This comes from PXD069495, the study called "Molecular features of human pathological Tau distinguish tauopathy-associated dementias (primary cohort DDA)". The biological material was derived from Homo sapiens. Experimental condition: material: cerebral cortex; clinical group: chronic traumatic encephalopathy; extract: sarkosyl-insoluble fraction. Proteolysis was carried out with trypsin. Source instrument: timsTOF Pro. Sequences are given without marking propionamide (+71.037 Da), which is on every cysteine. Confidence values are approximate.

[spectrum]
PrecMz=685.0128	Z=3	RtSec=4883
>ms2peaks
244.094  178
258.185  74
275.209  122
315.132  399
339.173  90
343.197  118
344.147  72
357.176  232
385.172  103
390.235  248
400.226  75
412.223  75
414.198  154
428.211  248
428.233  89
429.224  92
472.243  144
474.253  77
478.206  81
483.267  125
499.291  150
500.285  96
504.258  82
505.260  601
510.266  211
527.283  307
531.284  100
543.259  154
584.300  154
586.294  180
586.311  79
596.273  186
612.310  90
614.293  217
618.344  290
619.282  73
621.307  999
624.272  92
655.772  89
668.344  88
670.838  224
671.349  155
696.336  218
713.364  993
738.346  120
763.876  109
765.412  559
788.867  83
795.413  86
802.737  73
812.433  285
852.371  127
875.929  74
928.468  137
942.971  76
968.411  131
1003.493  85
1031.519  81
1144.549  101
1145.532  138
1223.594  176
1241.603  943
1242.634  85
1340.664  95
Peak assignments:
* 275.209 = y2+ +KK
* 390.235 = y3+ +D
* 505.260 = y4+ +N(deam)
* 618.344 = y5+ +L
* 765.412 = y6+ +F
* 928.468 = y7+ +Y
* 1144.549 = y9+ +DT
* 1241.603 = y10+ +P
* 621.307 = y10++
* 1340.664 = y11+ +V
* 670.838 = y11++
* 763.876 = y12++ +W
* 414.198 = b4+
* 527.283 = b5+ +L
* 713.364 = b6+ +W
* 812.433 = b7+ +V
* 258.185 = y2-NH3+
* 1223.594 = y10-H2O+
* 612.310 = y10-H2O++
* 875.929 = y14-NH3++
* 696.336 = b6-NH3+
* 795.413 = b7-NH3+
* 244.094 = int. DQ
* 315.132 = int. ADQ
* 344.147 = int. LN(deam)D
* 357.176 = int. DQL
* 428.211 = int. ADQL
* 472.243 = int. LN(deam)DK
* 543.259 = int. DQLW
Leading candidate: VADQLWVPDTYFLN(deam)DKK (prob. 98%)
Modifications: deamidation on N14 | Theoretical neutral mass: 2052.0204 Da | Mass error: -1.9 ppm | Matched intensity: 68% | Cleavages seen: 11 of 16 | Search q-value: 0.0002 | Order not shown by the fragments: V1-Q4, D9-T10